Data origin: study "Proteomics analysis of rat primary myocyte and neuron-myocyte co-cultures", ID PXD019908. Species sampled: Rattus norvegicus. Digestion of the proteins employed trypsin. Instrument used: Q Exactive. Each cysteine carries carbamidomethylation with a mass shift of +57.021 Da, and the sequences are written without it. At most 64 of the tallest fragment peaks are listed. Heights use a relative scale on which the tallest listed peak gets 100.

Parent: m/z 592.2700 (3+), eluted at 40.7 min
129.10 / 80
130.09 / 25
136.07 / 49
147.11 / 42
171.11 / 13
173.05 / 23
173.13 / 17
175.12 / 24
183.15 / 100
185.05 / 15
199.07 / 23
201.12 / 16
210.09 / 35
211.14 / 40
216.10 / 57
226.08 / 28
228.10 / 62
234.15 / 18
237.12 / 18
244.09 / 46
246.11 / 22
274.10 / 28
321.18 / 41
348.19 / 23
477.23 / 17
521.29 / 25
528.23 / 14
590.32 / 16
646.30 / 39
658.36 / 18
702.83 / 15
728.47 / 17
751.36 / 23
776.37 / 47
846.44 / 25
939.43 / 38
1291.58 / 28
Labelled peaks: y1 147.11, y2 234.15, y3 321.18, y5 521.29, y6 658.36, y8 846.44, y12 1291.58, y12²⁺ 646.30, y13²⁺ 702.83, y14²⁺ 751.36, b2 173.05, b3 274.10, y1-H2O 129.10, y1-NH3 130.09, a3 246.11, internal PLSDD 528.23
Rank 1: DGTPLSDDQSTHTVSSK - 99%
Mods: none
Monoisotopic mass: 1773.8017 Da
Error: -7.6 ppm
Share of listed intensity explained: 40%
Bonds covered: 10 of 16
Probably co-isolated: NEYGELESNK (2+, m/z 591.76): b2 244.09, y3 348.19, y4 477.23, y5 590.32, y7 776.37